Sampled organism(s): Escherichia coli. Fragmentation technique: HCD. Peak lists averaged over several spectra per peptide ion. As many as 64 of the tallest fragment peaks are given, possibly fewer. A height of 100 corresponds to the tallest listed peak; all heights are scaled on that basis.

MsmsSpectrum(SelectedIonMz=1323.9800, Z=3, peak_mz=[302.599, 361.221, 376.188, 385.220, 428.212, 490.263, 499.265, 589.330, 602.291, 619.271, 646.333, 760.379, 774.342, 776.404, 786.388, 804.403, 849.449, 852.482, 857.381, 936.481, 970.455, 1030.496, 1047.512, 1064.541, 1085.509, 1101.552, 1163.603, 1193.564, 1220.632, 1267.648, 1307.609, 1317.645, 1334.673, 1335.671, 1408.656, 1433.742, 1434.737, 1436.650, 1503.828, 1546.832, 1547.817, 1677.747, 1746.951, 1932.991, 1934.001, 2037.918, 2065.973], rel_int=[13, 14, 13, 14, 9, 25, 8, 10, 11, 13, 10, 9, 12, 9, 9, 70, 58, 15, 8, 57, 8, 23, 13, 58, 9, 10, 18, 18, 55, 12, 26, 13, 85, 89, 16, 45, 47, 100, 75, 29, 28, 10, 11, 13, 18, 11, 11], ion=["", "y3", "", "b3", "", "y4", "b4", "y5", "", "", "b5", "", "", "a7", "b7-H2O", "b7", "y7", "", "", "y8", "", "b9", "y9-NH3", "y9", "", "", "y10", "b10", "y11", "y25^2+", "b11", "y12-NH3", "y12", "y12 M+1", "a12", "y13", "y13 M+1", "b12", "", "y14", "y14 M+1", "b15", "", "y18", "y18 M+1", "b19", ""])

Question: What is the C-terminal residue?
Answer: It is arginine (R).

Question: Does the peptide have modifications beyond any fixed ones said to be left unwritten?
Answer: No, nothing to report.

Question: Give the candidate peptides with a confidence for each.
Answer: {"RLDNFGTPEYNEPGSGGFVGDTLLVNGVQSPYVEVSR": "secure"}

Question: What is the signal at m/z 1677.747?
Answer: The identity of the m/z 1677.747 peak is b15: the first 15 residues (RLDNFGTPEYNEPGS), charge 1+.

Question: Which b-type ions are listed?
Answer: b3, b4, b5, b7, b9, b10, b11, b12, b15 and b19.